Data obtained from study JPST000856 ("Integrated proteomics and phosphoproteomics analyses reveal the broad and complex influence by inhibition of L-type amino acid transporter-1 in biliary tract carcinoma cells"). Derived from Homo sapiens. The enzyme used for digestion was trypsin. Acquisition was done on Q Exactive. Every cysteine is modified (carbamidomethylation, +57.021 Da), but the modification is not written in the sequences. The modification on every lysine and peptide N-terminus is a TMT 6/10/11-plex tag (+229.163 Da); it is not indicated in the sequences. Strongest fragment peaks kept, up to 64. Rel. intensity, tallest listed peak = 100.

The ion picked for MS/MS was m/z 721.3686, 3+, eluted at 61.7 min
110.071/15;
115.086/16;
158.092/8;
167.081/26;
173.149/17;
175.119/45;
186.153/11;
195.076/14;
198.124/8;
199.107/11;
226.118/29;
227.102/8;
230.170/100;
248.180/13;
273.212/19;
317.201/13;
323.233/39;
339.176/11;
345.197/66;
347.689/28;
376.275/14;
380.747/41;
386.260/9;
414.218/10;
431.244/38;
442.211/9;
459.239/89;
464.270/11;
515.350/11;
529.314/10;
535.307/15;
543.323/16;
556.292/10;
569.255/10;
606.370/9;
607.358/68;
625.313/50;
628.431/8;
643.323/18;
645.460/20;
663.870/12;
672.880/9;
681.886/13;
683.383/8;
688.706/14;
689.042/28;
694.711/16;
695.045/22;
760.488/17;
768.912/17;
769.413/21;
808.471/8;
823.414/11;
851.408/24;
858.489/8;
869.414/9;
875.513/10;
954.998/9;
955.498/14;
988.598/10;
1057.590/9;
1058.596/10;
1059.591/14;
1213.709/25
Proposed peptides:
#1 DNPS(+79.97)PEPQLDDIKR, probability 0.99
Chemical formula: C84[13C]8H151N22[15N]2O33P
Calculated mass: 2161.0822 Da
Precursor mass error: +0.8 ppm
Intensity explained: 63%
Cleavages seen: 9 of 13
Organism: Homo sapiens
Neutral mass: 2161.084 Da
Annotated peaks:
230.170: intact tag
459.239: b(2)
607.358: y(8)++
345.197: b(1)
625.313: b(4)-H3PO4
175.119: y(1)
380.747: y(4)++
323.233: y(3)++
431.244: a(2)
226.118: int(PQ)
689.042: precursor-H3PO4+++ M+1
1213.709: y(8)
851.408: b(6)-H3PO4
645.460: y(3)
760.488: y(4)
688.706: precursor-H3PO4+++
317.201: a(1)
199.107: int(PE-CO)
515.350: y(2)-NH3
875.513: y(5)
569.255: int(PQLDD)
556.292: b(3)
988.598: y(6)
442.211: b(2)-NH3
858.489: y(5)-NH3
198.124: int(PQ-CO)
227.102: int(PE)
158.092: y(1)-NH3
628.431: y(3)-NH3